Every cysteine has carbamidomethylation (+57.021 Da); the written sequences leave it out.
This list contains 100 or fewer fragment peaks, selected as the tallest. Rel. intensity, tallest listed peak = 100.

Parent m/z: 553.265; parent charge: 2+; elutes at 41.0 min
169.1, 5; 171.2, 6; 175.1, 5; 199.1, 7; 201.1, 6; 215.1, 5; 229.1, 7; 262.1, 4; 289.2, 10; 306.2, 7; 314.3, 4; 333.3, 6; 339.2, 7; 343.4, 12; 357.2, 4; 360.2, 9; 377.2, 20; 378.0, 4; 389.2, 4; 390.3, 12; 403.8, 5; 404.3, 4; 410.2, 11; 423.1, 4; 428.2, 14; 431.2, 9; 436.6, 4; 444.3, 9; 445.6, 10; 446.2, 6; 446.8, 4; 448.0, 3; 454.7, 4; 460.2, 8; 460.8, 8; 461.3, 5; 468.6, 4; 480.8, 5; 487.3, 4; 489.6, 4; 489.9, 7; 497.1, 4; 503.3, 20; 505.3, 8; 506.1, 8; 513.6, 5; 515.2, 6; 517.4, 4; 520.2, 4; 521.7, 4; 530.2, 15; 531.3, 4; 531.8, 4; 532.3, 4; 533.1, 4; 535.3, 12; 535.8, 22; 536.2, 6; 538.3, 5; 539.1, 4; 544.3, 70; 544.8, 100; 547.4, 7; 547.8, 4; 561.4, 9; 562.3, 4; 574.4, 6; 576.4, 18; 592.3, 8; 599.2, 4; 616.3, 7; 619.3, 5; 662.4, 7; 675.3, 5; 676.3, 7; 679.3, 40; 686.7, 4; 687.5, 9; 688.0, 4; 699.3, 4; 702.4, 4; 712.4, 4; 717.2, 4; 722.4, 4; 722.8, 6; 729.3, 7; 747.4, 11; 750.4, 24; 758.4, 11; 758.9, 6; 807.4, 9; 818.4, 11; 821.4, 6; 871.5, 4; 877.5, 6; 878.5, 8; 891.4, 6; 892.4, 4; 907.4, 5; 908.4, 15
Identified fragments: 175.1 is y1; 306.2 is y2; 377.2 is y3; 561.4 is y5; 891.4 is y8; 215.1 is b2; 616.3 is b6; 729.3 is b7; 289.2 is y2-17; 360.2 is y3-17; 599.2 is b6-17; 712.4 is b7-17; 544.8 is precursor-18(2+); 378.0 is y3 isotope; 562.3 is y5 isotope; 892.4 is y8 isotope
Best candidate: VDSNEAIAMR
Conf.: 0.98
Molecular formula: C44H76N14O17S
Monoisotopic mass: 1104.5234 Da
Explained intensity: 23%
Cleavages seen: 6 of 9
Protein match: Proteasome component Ecm29 N-terminal domain-containing protein (AB1Y20_009237, A0AB34K487)
Residues: 382-391
Protein's organism: Prymnesium parvum

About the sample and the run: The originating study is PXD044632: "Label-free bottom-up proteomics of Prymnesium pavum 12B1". Organism: Prymnesium parvum. Sample conditions: strain: 12B1; material: lyophilized cell pellet; extract: tryptic peptides (urea/SDS lysate). Proteolysis: trypsin. Setup: Orbitrap Fusion, CID. Fragment m/z values are accurate only to about 0.5.